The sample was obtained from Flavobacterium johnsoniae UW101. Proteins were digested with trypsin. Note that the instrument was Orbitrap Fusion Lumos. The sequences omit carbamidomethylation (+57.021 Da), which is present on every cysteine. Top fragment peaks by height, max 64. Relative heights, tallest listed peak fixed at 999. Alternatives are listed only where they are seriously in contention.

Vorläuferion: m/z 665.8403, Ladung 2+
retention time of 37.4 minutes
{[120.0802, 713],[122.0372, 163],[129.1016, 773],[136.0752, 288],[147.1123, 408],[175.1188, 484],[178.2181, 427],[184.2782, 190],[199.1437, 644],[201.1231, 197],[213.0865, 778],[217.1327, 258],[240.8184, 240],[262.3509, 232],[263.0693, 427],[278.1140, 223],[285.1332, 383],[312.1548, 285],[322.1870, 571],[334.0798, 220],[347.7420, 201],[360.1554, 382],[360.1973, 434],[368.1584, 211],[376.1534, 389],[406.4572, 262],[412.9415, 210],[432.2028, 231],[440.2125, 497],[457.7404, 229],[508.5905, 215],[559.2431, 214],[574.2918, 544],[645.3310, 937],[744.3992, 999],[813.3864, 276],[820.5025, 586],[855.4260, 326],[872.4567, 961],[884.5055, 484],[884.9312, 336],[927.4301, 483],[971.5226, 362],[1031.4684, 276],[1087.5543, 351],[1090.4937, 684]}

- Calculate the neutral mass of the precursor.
  1329.666 Da, obtained as 2 × (m/z − 1.00728).

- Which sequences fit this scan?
  FPDVQVAVDANR, secure, 99%

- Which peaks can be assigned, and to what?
  y1 175.1188, y3 360.1973, y5 574.2918, y6 645.3310, y7 744.3992, y8 872.4567, y9 971.5226, b3 360.1554, y8-NH3 855.4260, a2 217.1327, internal PDV 312.1548, internal PDVQ 440.2125, imm. F 120.0802

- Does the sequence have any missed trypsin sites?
  No missed cleavages.

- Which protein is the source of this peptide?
  Tetraacyldisaccharide 4'-kinase (lpxK, A5FNE6), residues 107 to 118.

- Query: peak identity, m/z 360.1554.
  Assignment for m/z 360.1554: b3, i.e. the first 3 residues (FPD), charge 1+.

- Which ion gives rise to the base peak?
  Peak m/z 744.3992 -> y7: the last 7 residues (VAVDANR), charge 1+.